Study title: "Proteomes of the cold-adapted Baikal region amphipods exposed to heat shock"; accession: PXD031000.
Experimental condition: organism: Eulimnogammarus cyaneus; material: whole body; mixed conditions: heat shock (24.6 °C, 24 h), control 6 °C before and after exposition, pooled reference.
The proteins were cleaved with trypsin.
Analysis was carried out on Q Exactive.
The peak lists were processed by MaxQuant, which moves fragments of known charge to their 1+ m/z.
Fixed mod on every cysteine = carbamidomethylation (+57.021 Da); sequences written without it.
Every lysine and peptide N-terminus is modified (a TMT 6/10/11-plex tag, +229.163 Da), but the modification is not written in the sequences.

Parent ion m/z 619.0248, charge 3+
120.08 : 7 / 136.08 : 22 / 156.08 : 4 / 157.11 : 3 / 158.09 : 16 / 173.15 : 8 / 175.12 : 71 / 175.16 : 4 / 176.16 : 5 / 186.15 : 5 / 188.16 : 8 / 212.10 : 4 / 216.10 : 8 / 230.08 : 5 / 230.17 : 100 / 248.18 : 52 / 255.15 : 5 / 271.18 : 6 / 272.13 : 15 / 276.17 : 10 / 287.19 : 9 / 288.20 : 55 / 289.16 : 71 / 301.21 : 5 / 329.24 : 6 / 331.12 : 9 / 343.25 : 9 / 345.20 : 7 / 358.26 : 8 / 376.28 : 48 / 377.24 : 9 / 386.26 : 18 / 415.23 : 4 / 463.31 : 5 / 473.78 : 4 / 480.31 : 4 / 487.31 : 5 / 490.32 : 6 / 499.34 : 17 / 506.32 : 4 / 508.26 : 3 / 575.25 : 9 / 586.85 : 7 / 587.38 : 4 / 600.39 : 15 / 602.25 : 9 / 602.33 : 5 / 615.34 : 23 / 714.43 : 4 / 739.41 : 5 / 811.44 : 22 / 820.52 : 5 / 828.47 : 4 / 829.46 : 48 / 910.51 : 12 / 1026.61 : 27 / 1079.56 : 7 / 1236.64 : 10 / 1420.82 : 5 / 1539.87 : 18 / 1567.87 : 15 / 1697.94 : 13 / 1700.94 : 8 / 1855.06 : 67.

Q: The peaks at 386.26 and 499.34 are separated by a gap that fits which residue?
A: Measured gap 113.08 versus residue mass 113.08: a match to leucine or isoleucine (L/I).

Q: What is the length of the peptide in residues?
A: 15 residues in total.

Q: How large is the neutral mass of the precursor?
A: 1854.053 Da, where the mass equals 3 times (m/z − 1.00728).

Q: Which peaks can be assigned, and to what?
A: 175.12 -> y1 +R | 288.20 -> y2 +L | 615.34 -> y5 +PTE | 828.47 -> y7 +GR | 1026.61 -> y9 +VV | 287.19 -> b1 +G | 386.26 -> b2 +V | 499.34 -> b3 +I | 600.39 -> b4 +T | 714.43 -> b5 +N | 829.46 -> b6 +D | 1567.87 -> b13 | 157.11 -> y1-H2O | 158.09 -> y1-NH3 | 271.18 -> y2-NH3 | 1420.82 -> b12-H2O | 358.26 -> a2 | 1539.87 -> a13 | 1855.06 -> precursor | 331.12 -> TND internal | 230.17 -> tag ion

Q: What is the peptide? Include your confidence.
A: GVITNDVVGRPTELR
P(correct): 0.99

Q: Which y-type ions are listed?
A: y1, y2, y5, y7 and y9.

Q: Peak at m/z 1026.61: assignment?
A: The signal at m/z 1026.61 is annotated y9: the last 9 residues (VVGRPTELR), charge 1+.